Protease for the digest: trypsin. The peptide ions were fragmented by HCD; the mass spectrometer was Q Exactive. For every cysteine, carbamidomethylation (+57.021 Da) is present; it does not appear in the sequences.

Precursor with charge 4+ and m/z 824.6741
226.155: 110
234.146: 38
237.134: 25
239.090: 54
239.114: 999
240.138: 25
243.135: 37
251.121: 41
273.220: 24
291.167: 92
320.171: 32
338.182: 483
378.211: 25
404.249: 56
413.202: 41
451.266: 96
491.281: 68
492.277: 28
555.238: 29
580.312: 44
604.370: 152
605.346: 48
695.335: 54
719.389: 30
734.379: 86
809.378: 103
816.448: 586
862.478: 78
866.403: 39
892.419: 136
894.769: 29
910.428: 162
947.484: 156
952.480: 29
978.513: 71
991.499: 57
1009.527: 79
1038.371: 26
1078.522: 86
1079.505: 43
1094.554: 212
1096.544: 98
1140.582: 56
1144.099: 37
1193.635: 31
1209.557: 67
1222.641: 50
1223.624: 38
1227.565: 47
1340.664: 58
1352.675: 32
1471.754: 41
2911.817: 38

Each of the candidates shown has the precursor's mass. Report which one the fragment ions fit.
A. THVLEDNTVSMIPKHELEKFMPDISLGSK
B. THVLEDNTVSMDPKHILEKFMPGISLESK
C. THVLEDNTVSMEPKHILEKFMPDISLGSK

Result: A, THVLEDNTVSMIPKHELEKFMPDISLGSK. Matched b and y ions by option: 23 for A, 14 for B and 21 for C.

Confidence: 0.99
Assignments: 226.155 internal-PK, 234.146 y2, 237.134 internal-HV, 239.114 b2, 243.135 internal-LE, 291.167 y3, 320.171 b3-H2O, 338.182 b3, 404.249 y4, 413.202 internal-PDIS, 451.266 b4, 491.281 y5, 580.312 b5, 604.370 y6, 695.335 b6, 719.389 y7, 734.379 internal-PKHELE, 809.378 b7, 816.448 y8, 892.419 b8-H2O, 910.428 b8, 947.484 y9, 978.513 y17(2+), 991.499 b9-H2O, 1078.522 b10-H2O, 1079.505 b10-NH3, 1094.554 y10, 1096.544 b10, 1144.099 y20(2+), 1193.635 y21(2+), 1209.557 b11-H2O, 1222.641 y11, 1227.565 b11, 1340.664 b12